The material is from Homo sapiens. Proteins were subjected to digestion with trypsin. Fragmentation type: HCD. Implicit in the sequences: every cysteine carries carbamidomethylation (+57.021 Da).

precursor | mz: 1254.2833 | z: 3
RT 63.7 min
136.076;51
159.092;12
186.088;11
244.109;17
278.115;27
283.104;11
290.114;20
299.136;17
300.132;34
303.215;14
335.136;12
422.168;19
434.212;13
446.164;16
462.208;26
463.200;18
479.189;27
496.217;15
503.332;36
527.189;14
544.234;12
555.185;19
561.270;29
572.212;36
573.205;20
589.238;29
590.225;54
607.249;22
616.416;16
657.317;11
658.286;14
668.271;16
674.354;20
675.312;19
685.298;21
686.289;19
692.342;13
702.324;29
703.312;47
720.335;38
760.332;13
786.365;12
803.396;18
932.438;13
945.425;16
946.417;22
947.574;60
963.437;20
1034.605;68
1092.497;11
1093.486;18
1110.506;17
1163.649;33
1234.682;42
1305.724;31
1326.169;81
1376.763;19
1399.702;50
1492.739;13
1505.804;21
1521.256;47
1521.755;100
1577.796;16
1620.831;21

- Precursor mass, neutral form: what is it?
  M = (m/z − 1.00728) × 3 = 3759.828 Da.

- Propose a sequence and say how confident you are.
  GSYNGQIGWFPSNYVLEEVDEAAAESPSFLSLRK, probability 99%

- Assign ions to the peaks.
  303.215: y2
503.332: y4
616.416: y5
947.574: y8
1034.605: y9
1163.649: y10
1234.682: y11
1305.724: y12
1376.763: y13
1505.804: y14
1620.831: y15
1326.169: y24++
1399.702: y25++
1492.739: y26++
1521.256: y27++
1577.796: y28++
422.168: b4
479.189: b5
607.249: b6
720.335: b7
963.437: b9
1110.506: b10
290.114: b3-H2O
589.238: b6-H2O
590.225: b6-NH3
702.324: b7-H2O
703.312: b7-NH3
760.332: b8-NH3
945.425: b9-H2O
946.417: b9-NH3
1092.497: b10-H2O
1093.486: b10-NH3
692.342: a7
186.088: internal-GQ
244.109: internal-GW
278.115: internal-YN
299.136: internal-PSN
300.132: internal-NGQ
335.136: internal-YNG
561.270: internal-PSNYV
674.354: internal-PSNYVL
136.076: imm Y
159.092: imm W
1521.755: y27++ iso1